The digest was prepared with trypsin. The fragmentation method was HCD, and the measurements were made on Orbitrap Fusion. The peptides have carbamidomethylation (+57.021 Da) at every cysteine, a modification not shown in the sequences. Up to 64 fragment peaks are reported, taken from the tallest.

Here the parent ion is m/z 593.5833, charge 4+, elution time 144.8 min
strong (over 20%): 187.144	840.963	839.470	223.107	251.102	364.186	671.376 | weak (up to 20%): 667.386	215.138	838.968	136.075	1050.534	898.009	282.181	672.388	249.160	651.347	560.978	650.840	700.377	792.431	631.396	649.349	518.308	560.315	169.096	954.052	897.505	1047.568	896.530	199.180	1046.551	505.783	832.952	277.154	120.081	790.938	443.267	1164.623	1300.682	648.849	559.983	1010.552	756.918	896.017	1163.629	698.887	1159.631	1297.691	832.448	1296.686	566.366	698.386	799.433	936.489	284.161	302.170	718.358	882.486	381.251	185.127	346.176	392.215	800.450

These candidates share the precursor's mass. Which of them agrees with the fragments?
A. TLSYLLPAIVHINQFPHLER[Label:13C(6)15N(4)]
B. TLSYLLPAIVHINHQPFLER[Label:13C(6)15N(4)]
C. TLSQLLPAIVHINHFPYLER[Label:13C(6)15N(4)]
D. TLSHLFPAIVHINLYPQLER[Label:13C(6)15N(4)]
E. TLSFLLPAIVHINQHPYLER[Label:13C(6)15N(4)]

B, sequence TLSYLLPAIVHINHQPFLER[Label:13C(6)15N(4)].

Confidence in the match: firm, 99%
Assigned peaks: 120.08 = immonium F; 136.08 = immonium Y; 169.10 = int PA; 185.13 = y1; 187.14 = a2; 215.14 = b2; 223.11 = int SY-CO; 249.16 = int YL-CO; 251.10 = int SY; 277.15 = int YL; 282.18 = int LPA; 284.16 = b3-H2O; 302.17 = b3; 346.18 = int LSY-H2O; 364.19 = int LSY; 381.25 = int PAIV; 518.31 = int PAIVH; 560.98 = y14+++; 631.40 = int PAIVHI; 650.84 = y10++; 651.35 = y10++ iso1; 671.38 = y5; 700.38 = y11++; 756.92 = y12++; 792.43 = y13++; 799.43 = y6; 832.45 = y14-NH3++; 832.95 = y14-NH3++ iso1; 840.96 = y14++; 897.51 = y15++; 898.01 = y15++ iso1; 936.49 = y7; 954.05 = y16++; 1050.53 = y8; 1163.63 = y9; 1164.62 = y9 iso1; 1300.68 = y10